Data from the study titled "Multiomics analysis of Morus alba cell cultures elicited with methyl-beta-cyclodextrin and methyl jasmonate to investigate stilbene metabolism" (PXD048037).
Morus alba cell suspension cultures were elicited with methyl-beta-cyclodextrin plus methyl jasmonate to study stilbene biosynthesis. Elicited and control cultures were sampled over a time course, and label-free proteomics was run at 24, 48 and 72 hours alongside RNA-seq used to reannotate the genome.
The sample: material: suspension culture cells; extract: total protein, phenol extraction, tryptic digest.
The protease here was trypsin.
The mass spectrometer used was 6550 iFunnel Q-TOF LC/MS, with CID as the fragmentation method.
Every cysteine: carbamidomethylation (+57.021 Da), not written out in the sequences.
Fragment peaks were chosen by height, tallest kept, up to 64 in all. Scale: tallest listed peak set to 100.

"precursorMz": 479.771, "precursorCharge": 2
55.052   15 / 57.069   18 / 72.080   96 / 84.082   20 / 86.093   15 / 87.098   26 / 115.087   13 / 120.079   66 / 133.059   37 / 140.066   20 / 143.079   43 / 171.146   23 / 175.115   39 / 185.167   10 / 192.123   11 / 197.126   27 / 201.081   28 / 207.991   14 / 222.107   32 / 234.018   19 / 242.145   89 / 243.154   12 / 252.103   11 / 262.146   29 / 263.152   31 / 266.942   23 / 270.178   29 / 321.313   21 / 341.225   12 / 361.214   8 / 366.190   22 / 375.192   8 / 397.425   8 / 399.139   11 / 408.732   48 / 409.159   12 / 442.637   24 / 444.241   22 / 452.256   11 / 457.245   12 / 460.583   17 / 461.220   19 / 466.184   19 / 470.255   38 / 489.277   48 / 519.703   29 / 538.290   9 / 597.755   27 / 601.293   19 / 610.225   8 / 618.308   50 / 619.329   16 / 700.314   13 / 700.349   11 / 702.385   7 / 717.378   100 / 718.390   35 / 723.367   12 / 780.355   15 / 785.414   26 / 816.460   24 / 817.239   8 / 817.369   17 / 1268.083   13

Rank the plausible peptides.
AAVVEQVSR
Conf.: very high, 99%

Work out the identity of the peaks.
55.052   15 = n/a / 57.069   18 = n/a / 72.080   96 = imm V / 84.082   20 = n/a / 86.093   15 = n/a / 87.098   26 = n/a / 115.087   13 = a2 / 120.079   66 = n/a / 133.059   37 = n/a / 140.066   20 = n/a / 143.079   43 = b2 / 171.146   23 = n/a / 175.115   39 = y1 / 185.167   10 = n/a / 192.123   11 = n/a / 197.126   27 = n/a / 201.081   28 = n/a / 207.991   14 = n/a / 222.107   32 = n/a / 234.018   19 = n/a / 242.145   89 = b3 / 243.154   12 = n/a / 252.103   11 = n/a / 262.146   29 = y2 / 263.152   31 = n/a / 266.942   23 = n/a / 270.178   29 = internal-AVV / 321.313   21 = n/a / 341.225   12 = b4 / 361.214   8 = y3 / 366.190   22 = n/a / 375.192   8 = n/a / 397.425   8 = n/a / 399.139   11 = n/a / 408.732   48 = y7++ / 409.159   12 = n/a / 442.637   24 = n/a / 444.241   22 = y8++ / 452.256   11 = b5-H2O / 457.245   12 = n/a / 460.583   17 = n/a / 461.220   19 = n/a / 466.184   19 = n/a / 470.255   38 = b5 / 489.277   48 = y4 / 519.703   29 = n/a / 538.290   9 = n/a / 597.755   27 = n/a / 601.293   19 = y5-NH3 / 610.225   8 = n/a / 618.308   50 = y5 / 619.329   16 = n/a / 700.314   13 = n/a / 700.349   11 = y6-NH3 / 702.385   7 = n/a / 717.378   100 = y6 / 718.390   35 = n/a / 723.367   12 = n/a / 780.355   15 = n/a / 785.414   26 = n/a / 816.460   24 = y7 / 817.239   8 = n/a / 817.369   17 = n/a / 1268.083   13 = n/a

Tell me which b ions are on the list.
b2, b3, b4 and b5.